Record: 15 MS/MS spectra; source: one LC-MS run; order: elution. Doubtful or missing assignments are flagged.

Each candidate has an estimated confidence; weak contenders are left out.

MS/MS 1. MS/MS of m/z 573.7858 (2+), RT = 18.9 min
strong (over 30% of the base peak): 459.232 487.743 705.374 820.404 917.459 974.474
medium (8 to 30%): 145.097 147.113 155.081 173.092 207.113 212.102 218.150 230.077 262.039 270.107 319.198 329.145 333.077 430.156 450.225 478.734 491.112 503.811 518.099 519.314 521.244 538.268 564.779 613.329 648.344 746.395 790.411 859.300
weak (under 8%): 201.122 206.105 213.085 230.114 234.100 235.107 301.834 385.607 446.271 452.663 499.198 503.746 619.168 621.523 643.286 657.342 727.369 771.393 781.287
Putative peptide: ATGPDGESLTAK - almost certain
Fragment matches:
a2: 145.097
y1: 147.113
b2-H2O: 155.081
b2: 173.092
y2-NH3: 201.122
b3-H2O: 212.102
y2: 218.150
b3: 230.114
int. GPD: 270.107
y3: 319.198
y9-H2O²⁺: 450.225
y9²⁺: 459.232
y10-H2O²⁺: 478.734
y10²⁺: 487.743
y5: 519.314
y11²⁺: 538.268
prec-H2O²⁺: 564.779
y7: 705.374
y8: 820.404
y9: 917.459
y10: 974.474

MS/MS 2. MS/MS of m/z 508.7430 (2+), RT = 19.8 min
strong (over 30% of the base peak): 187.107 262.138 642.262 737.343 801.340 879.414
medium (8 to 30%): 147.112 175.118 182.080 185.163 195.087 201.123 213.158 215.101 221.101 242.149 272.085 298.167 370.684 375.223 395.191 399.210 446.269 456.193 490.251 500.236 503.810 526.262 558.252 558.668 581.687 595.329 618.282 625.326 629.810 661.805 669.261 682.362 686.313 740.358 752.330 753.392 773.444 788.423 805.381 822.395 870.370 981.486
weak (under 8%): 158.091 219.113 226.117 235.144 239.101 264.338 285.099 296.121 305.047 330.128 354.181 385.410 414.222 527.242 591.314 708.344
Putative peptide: HGNFADIDK - almost certain
Fragment matches:
y1: 147.112
b2: 195.087
y2: 262.138
y3: 375.223
b4: 456.193
y4: 490.251
b6: 642.262
y6: 708.344
b7-H2O: 737.343
y7: 822.395
b8: 870.370
y8: 879.414
Probable co-eluting peptide: M[+15.9949]HPAESVASPVSHR, charge 3, m/z 507.58; its peaks: y1 175.118, b2 285.099, y3 399.210, y5 595.329, b6 669.261, y6 682.362, y7 753.392

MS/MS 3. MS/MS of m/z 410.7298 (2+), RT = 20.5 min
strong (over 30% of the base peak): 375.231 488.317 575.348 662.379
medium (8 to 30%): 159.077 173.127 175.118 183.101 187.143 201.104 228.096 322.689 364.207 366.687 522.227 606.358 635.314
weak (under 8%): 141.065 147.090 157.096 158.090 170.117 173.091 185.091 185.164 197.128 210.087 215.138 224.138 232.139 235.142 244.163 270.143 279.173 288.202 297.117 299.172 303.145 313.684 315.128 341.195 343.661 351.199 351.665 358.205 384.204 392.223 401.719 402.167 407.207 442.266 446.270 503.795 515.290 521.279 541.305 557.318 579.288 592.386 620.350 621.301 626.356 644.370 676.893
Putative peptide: GTSSISIR - almost certain
Fragment matches:
b2-H2O: 141.065
y1-NH3: 158.090
b2: 159.077
y1: 175.118
b3-H2O: 228.096
y5-H2O²⁺: 279.173
y2: 288.202
b4-H2O: 315.128
y6-H2O²⁺: 322.689
y3-NH3: 358.205
y3: 375.231
prec-H2O²⁺: 401.719
y4: 488.317
y5: 575.348
y6-H2O: 644.370
y6: 662.379

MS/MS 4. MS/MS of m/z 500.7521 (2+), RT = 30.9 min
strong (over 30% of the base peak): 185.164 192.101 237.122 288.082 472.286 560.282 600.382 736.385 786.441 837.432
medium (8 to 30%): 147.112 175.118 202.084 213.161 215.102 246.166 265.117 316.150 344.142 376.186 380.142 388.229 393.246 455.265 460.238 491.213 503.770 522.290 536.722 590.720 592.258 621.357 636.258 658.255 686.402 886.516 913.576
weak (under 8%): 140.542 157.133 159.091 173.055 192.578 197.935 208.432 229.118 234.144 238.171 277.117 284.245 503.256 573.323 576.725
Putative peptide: YTDVEFVK - almost certain
Fragment matches:
y1: 147.112
a2: 237.122
b2: 265.117
int. TDV: 316.150
int. DVE: 344.142
int. VEF: 376.186
b3: 380.142
y3: 393.246
int. DVEF: 491.213
y4: 522.290
y5: 621.357
y6: 736.385
y7: 837.432

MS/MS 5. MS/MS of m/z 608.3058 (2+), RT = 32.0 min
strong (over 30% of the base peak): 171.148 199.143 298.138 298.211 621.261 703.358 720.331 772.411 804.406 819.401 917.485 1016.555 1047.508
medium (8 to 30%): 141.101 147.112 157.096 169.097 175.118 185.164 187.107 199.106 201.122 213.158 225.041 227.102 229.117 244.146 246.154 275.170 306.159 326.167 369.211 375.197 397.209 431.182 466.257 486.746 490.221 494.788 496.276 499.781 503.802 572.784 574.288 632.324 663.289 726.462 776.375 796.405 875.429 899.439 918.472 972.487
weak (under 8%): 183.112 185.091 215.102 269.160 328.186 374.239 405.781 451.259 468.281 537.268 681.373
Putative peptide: APEVVVMDEAR - almost certain
Fragment matches:
a2: 141.101
b2: 169.097
y1: 175.118
y2: 246.154
b3: 298.138
int. PEV: 326.167
int. EVV: 328.186
a4: 369.211
y3: 375.197
b4: 397.209
a5: 468.281
y4: 490.221
b5: 496.276
y10²⁺: 572.784
y5: 621.261
y6: 720.331
y7: 819.401
y8: 918.472
y9: 1047.508
Probable co-eluting peptide: VVVLTAEEVQK, charge 2, m/z 607.85; its peaks: y1 147.112, b2 199.143, y2 275.170, b3 298.211, y3 374.239, y5 632.324, y6 703.358, y7 804.406, y8 917.485, y9 1016.555

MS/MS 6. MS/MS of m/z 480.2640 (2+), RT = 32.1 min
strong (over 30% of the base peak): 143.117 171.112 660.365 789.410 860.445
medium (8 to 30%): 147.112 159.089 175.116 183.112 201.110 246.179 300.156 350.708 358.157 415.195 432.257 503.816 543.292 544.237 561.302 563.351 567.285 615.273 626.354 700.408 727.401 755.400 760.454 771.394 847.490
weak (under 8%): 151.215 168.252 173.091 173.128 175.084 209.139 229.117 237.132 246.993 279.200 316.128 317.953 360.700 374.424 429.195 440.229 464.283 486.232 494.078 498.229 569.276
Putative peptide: VAEVEWVK - almost certain
Fragment matches:
a2: 143.117
y1: 147.112
imm. W: 159.089
b2: 171.112
int. EV: 229.117
y2: 246.179
b3: 300.156
int. EW: 316.128
int. EVE: 358.157
int. VEW: 415.195
int. AEVE: 429.195
y3: 432.257
y4-H2O: 543.292
int. EVEW: 544.237
y4: 561.302
y5: 660.365
y6-H2O: 771.394
y6: 789.410
y7: 860.445

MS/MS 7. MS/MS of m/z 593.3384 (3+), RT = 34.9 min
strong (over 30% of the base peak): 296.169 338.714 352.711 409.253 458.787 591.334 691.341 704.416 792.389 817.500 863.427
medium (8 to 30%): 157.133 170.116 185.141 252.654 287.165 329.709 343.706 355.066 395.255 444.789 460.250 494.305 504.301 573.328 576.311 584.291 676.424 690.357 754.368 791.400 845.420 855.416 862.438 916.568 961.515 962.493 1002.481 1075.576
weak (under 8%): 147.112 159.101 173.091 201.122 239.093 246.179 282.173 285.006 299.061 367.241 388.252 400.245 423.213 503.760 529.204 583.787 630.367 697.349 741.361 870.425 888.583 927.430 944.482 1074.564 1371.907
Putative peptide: RPIHSILVATNGMAAVK - highly likely
Fragment matches:
y1: 147.112
int. AT: 173.091
int. SI: 201.122
y2: 246.179
b4²⁺: 252.654
b5-H2O²⁺: 287.165
b5²⁺: 296.169
b6-H2O²⁺: 343.706
b6²⁺: 352.711
b3: 367.241
y4: 388.252
b7-H2O²⁺: 400.245
b7²⁺: 409.253
y9-NH3²⁺: 423.213
b8²⁺: 458.787
b9²⁺: 494.305
b4: 504.301
b5-H2O: 573.328
y6: 576.311
b5: 591.334
a6: 676.424
y7: 690.357
b6: 704.416
y8: 791.400
b7: 817.500
y9-NH3: 845.420
y9: 862.438
b8: 916.568
y10-NH3: 944.482
y10: 961.515

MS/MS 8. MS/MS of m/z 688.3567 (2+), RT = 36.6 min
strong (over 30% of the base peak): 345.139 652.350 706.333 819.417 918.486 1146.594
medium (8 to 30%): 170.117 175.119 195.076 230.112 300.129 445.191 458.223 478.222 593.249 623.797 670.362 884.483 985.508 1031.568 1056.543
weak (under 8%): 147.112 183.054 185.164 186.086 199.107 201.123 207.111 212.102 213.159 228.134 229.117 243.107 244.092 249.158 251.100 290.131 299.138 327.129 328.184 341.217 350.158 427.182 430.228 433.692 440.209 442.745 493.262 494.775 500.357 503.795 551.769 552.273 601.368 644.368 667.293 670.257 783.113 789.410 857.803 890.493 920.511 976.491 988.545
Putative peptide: TQDLVLLDSSER - almost certain
Fragment matches:
y1: 175.119
int. LV-CO: 185.164
int. DL-CO: 201.123
b2-H2O: 212.102
int. LV: 213.159
int. DL: 229.117
b2: 230.112
int. QD: 244.092
b3-H2O: 327.129
int. DLV: 328.184
b3: 345.139
a4: 430.228
b4-H2O: 440.209
b4: 458.223
y4: 478.222
y5: 593.249
y6: 706.333
y7: 819.417
y8: 918.486
b9: 985.508
y9: 1031.568
y10: 1146.594

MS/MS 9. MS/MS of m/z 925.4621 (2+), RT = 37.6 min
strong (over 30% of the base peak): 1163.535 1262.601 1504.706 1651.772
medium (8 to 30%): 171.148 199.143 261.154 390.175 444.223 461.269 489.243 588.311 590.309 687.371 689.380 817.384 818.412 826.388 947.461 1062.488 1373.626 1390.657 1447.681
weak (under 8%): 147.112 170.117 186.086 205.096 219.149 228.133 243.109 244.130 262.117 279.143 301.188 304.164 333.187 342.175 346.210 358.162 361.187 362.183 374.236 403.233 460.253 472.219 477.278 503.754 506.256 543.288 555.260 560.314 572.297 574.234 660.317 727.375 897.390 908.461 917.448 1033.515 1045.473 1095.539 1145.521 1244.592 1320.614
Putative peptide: VVFGGQVTDEEVESLNK - almost certain
Fragment matches:
y1: 147.112
a2: 171.148
int. GQ: 186.086
b2: 199.143
int. FG: 205.096
int. QV: 228.133
int. GGQ: 243.109
y2-NH3: 244.130
y2: 261.154
int. FGG: 262.117
int. VFG: 304.164
int. GGQV: 342.175
b3: 346.210
int. VFGG: 361.187
y3: 374.236
int. FGGQ: 390.175
b4: 403.233
b5: 460.253
y4: 461.269
a6: 560.314
y5-H2O: 572.297
b6: 588.311
y5: 590.309
b7: 687.371
y6: 689.380
y15-H2O²⁺: 817.384
y7: 818.412
y15²⁺: 826.388
y8: 947.461
y9: 1062.488
y10-H2O: 1145.521
y10: 1163.535
y11-H2O: 1244.592
y11: 1262.601
y12-NH3: 1373.626
y12: 1390.657
y13: 1447.681
y14: 1504.706
y15: 1651.772

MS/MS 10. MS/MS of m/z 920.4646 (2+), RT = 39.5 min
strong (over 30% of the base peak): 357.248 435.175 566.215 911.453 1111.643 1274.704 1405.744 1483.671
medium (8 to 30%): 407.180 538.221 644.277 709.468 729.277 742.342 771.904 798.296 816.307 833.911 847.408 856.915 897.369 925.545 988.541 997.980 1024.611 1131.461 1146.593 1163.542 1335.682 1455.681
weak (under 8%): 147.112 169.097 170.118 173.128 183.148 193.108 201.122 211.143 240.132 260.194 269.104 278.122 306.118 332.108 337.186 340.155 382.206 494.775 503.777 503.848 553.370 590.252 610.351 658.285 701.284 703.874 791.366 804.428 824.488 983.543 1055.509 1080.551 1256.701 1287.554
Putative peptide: [-17.0265]-QWHMYSVTDRPVPIK - almost certain
Fragment matches:
y1: 147.112
int. VT-CO: 173.128
int. PI-CO: 183.148
int. VT: 201.122
int. PI: 211.143
y2: 260.194
int. HM: 269.104
y3: 357.248
a3: 407.180
b3: 435.175
a4: 538.221
y5: 553.370
b4: 566.215
b10²⁺: 644.277
a5: 701.284
y6: 709.468
b5: 729.277
b12²⁺: 742.342
y13²⁺: 771.904
b6-H2O: 798.296
b6: 816.307
y7: 824.488
b14²⁺: 847.408
b7-H2O: 897.369
prec-H2O²⁺: 911.453
y8: 925.545
y9: 1024.611
y10: 1111.643
b9: 1131.461
y11-H2O: 1256.701
y11: 1274.704
b10: 1287.554
y12: 1405.744
a12: 1455.681
b12: 1483.671

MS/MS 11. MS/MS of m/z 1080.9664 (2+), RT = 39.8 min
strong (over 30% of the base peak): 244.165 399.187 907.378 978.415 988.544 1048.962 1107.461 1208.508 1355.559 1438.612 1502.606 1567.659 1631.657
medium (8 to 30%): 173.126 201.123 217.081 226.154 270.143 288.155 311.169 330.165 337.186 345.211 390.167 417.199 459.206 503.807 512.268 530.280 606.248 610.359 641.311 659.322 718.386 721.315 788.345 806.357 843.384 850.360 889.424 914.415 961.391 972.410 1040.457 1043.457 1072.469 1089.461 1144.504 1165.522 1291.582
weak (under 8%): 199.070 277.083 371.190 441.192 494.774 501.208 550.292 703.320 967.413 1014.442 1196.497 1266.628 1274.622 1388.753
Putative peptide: SLSELEM[+15.9949]FTEAGENM[+15.9949]DTPK - almost certain
Fragment matches:
a2: 173.126
int. SE-H2O: 199.070
b2: 201.123
int. SE: 217.081
y2-H2O: 226.154
y2: 244.165
b3-H2O: 270.143
int. EM[+15.9949]: 277.083
b3: 288.155
int. LSE: 330.165
y3: 345.211
int. LEM[+15.9949]: 390.167
b4-H2O: 399.187
b4: 417.199
int. SELE: 459.206
b5-H2O: 512.268
b5: 530.280
b6-H2O: 641.311
b6: 659.322
y6: 721.315
b7-H2O: 788.345
b7: 806.357
y8-CH4SO: 843.384
y7: 850.360
b8-CH4SO: 889.424
y8: 907.378
y9-CH4SO: 914.415
y9-NH3: 961.391
y9: 978.415
y10-CH4SO: 1043.457
prec-CH4SO²⁺: 1048.962
y10: 1107.461
y11-CH4SO: 1144.504
y11: 1208.508
y12-CH4SO: 1291.582
y12: 1355.559
y13-CH4SO: 1438.612
y13: 1502.606
y14-CH4SO: 1567.659
y14: 1631.657

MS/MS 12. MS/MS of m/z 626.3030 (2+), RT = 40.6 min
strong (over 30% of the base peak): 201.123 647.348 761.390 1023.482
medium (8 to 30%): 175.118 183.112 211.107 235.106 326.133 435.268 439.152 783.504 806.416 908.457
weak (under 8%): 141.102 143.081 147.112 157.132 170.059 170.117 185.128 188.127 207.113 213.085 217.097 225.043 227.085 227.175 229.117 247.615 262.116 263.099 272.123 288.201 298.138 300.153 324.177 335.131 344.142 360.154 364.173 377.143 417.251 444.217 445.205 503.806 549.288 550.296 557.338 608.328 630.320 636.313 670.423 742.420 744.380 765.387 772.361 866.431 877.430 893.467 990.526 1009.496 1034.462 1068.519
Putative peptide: EVDFNPDFIR - about even; alternatively EVDFNPDFLR - about even
Fragment matches for the leading candidate:
y1: 175.118
a2: 201.123
b2-H2O: 211.107
int. PD: 213.085
b2: 229.117
int. DF-CO: 235.106
int. FN: 262.116
int. DF: 263.099
y2: 288.201
y5²⁺: 324.177
b3-H2O: 326.133
b3: 344.142
int. PDF: 360.154
int. DFN: 377.143
y3: 435.268
y4: 550.296
y5-NH3: 630.320
y5: 647.348
y6: 761.390
y7: 908.457
y8: 1023.482

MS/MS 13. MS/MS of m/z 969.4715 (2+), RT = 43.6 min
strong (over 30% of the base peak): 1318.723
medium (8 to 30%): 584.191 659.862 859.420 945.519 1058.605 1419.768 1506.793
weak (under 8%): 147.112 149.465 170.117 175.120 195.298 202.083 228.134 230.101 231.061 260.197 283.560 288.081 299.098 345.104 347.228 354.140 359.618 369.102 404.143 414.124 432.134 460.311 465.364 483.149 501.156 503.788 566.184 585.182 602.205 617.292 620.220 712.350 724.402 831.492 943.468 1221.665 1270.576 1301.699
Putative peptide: DDGGSSTPYLNEEILSLK - almost certain
Fragment matches:
y1: 147.112
int. GGS: 202.083
int. LN: 228.134
b2: 231.061
y2: 260.197
b3: 288.081
b4: 345.104
y3: 347.228
a5: 404.143
b5-H2O: 414.124
b5: 432.134
y4: 460.311
b6-H2O: 501.156
b7-H2O: 602.205
int. PYLNE: 617.292
b7: 620.220
y11²⁺: 659.862
y8: 945.519
y9: 1058.605
y10: 1221.665
y11-NH3: 1301.699
y11: 1318.723
y12: 1419.768
y13: 1506.793

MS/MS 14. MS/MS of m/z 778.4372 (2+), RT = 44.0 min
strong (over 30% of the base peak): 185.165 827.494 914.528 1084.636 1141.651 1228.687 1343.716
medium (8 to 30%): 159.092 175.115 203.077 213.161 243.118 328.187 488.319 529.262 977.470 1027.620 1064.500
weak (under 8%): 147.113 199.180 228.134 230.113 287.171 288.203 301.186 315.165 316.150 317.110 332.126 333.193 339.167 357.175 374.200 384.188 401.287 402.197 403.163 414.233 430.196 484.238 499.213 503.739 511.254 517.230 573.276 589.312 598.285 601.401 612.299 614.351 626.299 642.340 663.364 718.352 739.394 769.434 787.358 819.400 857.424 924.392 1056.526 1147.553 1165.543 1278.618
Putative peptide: VLDSGGLSPELSILR - almost certain
Fragment matches:
a2: 185.165
b2: 213.161
int. GGL: 228.134
y2: 288.203
int. SGGL: 315.165
int. LDS: 316.150
int. DSGG: 317.110
b3: 328.187
y3: 401.287
y4: 488.319
b6-H2O: 511.254
b6: 529.262
y5: 601.401
a7: 614.351
b7: 642.340
y13-H2O²⁺: 663.364
prec-H2O²⁺: 769.434
y7: 827.494
y8: 914.528
y9: 1027.620
y10: 1084.636
y11: 1141.651
y12: 1228.687
y13: 1343.716

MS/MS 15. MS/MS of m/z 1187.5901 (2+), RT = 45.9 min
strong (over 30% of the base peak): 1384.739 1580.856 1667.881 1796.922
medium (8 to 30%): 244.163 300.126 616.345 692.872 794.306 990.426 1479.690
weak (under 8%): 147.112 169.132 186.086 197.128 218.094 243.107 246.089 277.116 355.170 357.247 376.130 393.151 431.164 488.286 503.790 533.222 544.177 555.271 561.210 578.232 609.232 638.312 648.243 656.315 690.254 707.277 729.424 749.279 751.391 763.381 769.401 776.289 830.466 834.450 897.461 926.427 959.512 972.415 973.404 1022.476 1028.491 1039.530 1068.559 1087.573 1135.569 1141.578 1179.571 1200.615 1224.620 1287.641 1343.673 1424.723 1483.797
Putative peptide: GQNMFESPVPVTQETIGAMLPK - almost certain
Fragment matches:
y1: 147.112
int. PV-CO: 169.132
b2: 186.086
int. PV: 197.128
int. NM-CO: 218.094
int. QN: 243.107
y2: 244.163
int. NM: 246.089
int. FE: 277.116
b3: 300.126
y3: 357.247
b4: 431.164
y4: 488.286
int. PVTQE: 555.271
b5-NH3: 561.210
b5: 578.232
y6: 616.345
int. PVTQET: 656.315
b6-NH3: 690.254
y13²⁺: 692.872
b6: 707.277
y7: 729.424
b7-H2O: 776.289
b7: 794.306
y8: 830.466
y16²⁺: 834.450
y9: 959.512
b9-H2O: 972.415
b9-NH3: 973.404
b9: 990.426
y10: 1087.573
y13: 1384.739
y14: 1483.797
y15: 1580.856
y16: 1667.881
y17: 1796.922

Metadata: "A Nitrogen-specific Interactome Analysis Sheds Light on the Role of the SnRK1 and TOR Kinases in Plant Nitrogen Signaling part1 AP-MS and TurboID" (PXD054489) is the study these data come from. Organism: Arabidopsis thaliana. The study maps nitrogen-dependent interactomes of the SnRK1 and TOR kinase complexes in Arabidopsis PSB-D cell suspension cultures. Bait fusions were analysed by GSrhino affinity purification or TurboID proximity labeling, in triplicate, under 48 h nitrogen starvation or after 1 mM KNO3 repletion (15 min or 1 h), with wild-type or GFP-TurboID negative controls. Experimental condition: strain: PSB-D cell culture; material: cell suspension culture cells. Digestion protease: trypsin. Analysis was carried out on Q Exactive.